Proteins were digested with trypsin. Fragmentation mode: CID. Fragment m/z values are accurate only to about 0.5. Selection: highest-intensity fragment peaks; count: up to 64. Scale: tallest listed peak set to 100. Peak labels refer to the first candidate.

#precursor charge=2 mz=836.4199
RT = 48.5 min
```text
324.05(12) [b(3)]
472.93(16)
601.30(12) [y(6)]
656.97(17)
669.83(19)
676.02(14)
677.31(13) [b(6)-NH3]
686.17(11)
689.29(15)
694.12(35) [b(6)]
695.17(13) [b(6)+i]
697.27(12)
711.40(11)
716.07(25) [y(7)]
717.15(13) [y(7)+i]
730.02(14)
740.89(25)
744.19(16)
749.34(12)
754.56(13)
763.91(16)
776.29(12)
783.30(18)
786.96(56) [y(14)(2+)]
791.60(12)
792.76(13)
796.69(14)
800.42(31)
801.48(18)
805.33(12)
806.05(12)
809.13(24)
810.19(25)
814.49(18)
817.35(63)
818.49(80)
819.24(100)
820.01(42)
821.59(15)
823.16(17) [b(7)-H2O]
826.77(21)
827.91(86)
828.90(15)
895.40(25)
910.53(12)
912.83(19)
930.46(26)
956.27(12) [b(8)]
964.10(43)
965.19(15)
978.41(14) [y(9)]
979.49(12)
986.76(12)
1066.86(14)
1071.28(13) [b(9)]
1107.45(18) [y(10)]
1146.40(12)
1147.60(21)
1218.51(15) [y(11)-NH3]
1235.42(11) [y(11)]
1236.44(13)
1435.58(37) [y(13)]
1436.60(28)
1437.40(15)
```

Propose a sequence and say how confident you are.
- VHSIQEFDDALQAAK | 99%

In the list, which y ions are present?
y6, y7, y9, y10, y11, y13 and y14.

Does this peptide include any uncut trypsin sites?
None present.